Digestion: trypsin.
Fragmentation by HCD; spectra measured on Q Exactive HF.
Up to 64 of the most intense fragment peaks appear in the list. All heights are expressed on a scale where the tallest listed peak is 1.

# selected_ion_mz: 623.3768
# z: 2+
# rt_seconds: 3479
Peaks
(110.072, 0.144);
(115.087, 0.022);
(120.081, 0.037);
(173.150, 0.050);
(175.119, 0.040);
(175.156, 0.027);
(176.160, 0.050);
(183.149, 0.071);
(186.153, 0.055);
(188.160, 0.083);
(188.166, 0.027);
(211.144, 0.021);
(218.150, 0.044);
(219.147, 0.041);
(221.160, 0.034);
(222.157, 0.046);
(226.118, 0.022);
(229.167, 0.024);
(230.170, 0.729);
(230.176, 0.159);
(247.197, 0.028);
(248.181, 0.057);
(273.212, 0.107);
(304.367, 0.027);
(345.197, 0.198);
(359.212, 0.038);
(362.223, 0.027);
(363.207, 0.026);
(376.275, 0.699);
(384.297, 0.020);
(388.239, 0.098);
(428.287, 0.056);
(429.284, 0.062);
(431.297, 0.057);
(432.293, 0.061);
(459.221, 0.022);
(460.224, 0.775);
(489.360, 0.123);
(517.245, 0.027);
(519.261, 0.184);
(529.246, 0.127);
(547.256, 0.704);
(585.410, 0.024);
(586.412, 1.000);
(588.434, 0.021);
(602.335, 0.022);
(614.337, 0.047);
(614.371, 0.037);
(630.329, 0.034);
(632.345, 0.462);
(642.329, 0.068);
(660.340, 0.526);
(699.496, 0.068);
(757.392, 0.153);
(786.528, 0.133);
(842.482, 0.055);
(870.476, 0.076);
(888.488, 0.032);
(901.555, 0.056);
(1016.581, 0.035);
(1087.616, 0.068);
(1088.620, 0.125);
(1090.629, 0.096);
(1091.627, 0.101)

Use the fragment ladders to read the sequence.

The precursor is at m/z 623.3768, its charge is 2+, and its neutral mass is 1244.739 Da.

From the C-terminus, the y series, with water plus one proton (19.018) as its origin:
y1 376.275: +357.257 = K(+229.16)
y2 489.360: +113.085 = L/I
y3 586.412: +97.052 = P
y4 699.496: +113.084 = L/I
y5 786.528: +87.032 = S
y6 901.555: +115.027 = D
What is left from the last y ion to MH+: 344.19 = D with the terminal +229.16

Series: b; read from: N-terminus; start: a proton (1.007):
b1 345.197: +344.190 = D with the terminal +229.16
b2 460.224: +115.027 = D
b3 547.256: +87.032 = S
b4 660.340: +113.084 = L/I
b5 757.392: +97.052 = P
b6 870.476: +113.084 = L/I
Gap between the last b ion and the whole peptide (MH+, less water): 357.26 = K(+229.16)

For the matched peptide, [TMT6plex]-DDSLPIK[TMT6plex], the calculated mass is 1244.738 Da. These steps cannot tell L from I.

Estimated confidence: secure
Annotation: 586.412 = y3, 460.224 = b2, 230.170 = whole tag, 547.256 = b3, 376.275 = y1, 660.340 = b4, 632.345 = a4, 345.197 = b1, 519.261 = a3, 757.392 = b5, 786.528 = y5, 529.246 = b3-H2O, 489.360 = y2, 870.476 = b6, 183.149 = internal LP-CO, 699.496 = y4, 642.329 = b4-H2O, 901.555 = y6, 842.482 = a6, 614.371 = precursor-H2O++, 211.144 = internal LP